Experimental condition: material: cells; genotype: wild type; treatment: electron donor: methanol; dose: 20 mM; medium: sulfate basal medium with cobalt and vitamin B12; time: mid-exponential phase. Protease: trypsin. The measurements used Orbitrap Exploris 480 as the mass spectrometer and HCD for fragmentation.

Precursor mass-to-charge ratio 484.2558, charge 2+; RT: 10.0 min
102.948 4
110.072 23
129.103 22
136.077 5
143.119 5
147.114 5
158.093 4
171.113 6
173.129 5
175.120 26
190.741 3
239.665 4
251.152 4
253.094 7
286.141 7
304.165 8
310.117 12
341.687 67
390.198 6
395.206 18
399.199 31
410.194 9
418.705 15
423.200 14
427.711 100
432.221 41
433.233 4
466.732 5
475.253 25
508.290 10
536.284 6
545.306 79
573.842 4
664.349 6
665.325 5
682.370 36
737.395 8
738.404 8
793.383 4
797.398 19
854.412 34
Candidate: LGDHLQER - confident, 99%
Calculated mass: 966.4883 Da
Share of listed intensity explained: 87%
Interpreted peaks: 427.71 is y7++, 545.31 is y4, 341.69 is y5++, 432.22 is y3, 682.37 is y5, 854.41 is y7, 399.20 is y6++, 175.12 is y1, 475.25 is p-H2O++, 110.07 is imm(H), 797.40 is y6, 395.21 is a4, 418.71 is y7-H2O++, 423.20 is b4, 310.12 is int. GDH, 508.29 is a5, 304.17 is y2, 253.09 is int. DH, 286.14 is b3, 536.28 is b5, 664.35 is b6, 171.11 is b2, 390.20 is y6-H2O++, 143.12 is a2, 793.38 is b7, 251.15 is int. HL, 158.09 is y1-NH3